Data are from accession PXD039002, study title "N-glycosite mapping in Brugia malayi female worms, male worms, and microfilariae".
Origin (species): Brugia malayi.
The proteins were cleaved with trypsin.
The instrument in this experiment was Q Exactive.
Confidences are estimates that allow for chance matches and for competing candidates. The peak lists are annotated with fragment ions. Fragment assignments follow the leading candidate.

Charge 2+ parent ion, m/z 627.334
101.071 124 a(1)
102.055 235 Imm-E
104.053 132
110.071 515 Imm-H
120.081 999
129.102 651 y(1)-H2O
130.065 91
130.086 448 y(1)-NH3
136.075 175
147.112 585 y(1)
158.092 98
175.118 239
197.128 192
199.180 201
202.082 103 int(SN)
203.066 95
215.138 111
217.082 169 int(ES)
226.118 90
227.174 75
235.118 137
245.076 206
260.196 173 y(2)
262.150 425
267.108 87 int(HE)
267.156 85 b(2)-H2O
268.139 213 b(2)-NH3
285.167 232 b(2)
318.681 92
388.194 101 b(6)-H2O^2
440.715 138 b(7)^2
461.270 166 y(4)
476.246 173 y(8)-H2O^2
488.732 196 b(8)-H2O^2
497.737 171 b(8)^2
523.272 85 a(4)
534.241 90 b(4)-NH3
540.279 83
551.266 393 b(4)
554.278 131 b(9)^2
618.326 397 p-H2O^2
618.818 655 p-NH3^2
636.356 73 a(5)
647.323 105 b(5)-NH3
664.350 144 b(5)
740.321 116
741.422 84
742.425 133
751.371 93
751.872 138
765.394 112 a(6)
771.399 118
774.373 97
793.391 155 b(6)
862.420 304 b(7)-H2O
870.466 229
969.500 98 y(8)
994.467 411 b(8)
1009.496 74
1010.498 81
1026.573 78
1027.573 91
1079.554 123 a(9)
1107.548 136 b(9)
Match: QRHEIESNLK
Confidence: 99%
Modifications: none
Theoretical neutral mass: 1252.6524 Da
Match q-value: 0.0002
Order not fixed by the main ion series: Q1-R2, H3-E4